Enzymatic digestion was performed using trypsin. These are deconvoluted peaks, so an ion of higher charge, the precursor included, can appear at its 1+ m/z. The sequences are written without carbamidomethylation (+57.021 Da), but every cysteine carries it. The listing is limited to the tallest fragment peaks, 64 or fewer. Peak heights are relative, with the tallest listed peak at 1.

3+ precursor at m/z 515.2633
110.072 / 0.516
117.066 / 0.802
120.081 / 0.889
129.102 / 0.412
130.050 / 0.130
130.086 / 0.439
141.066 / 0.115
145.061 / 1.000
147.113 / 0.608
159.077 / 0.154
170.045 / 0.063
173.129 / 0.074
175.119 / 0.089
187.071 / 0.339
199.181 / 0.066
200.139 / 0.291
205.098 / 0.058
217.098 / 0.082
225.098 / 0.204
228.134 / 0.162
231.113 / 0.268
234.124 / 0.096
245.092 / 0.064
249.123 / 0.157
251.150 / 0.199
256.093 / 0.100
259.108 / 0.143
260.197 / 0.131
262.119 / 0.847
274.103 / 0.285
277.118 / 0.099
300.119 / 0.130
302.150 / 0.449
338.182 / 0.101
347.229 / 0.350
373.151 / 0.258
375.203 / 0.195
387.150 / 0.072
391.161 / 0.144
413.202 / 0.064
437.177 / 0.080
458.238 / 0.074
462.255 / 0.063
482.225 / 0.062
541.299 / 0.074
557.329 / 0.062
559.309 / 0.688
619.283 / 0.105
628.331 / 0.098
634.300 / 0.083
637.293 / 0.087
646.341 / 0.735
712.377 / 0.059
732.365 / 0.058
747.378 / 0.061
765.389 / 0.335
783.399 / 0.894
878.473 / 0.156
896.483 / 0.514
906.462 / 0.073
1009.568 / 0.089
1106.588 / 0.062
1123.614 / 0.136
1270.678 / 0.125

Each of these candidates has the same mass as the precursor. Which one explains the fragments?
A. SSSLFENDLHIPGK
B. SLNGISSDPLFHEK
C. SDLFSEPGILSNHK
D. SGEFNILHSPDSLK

It's D: SGEFNILHSPDSLK. Matches among the b and y ions: 1 for A, 1 for B, 1 for C and 13 for D.

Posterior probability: 0.99
Assigned peaks: imm. H at 110.072; a2 at 117.066; imm. F at 120.081; y1-H2O at 129.102; y1-NH3 at 130.086; b2 at 145.061; y1 at 147.113; int GE-CO at 159.077; int GE at 187.071; int NI-CO at 200.139; int HS at 225.098; int NI at 228.134; int FN-CO at 234.124; int EF-CO at 249.123; int LH at 251.150; b3-H2O at 256.093; int EF-H2O at 259.108; y2 at 260.197; int FN at 262.119; b3 at 274.103; int EF at 277.118; int SPD at 300.119; int LHS at 338.182; y3 at 347.229; int EFN-H2O at 373.151; int FNI at 375.203; int SPDS at 387.150; int EFN at 391.161; int PDSL at 413.202; int HSPD at 437.177; y4 at 462.255; y5-H2O at 541.299; y5 at 559.309; y6-H2O at 628.331; y6 at 646.341; y7-H2O at 765.389; y7 at 783.399; y8-H2O at 878.473; y8 at 896.483; y9 at 1009.568; y10-NH3 at 1106.588; y10 at 1123.614; y11 at 1270.678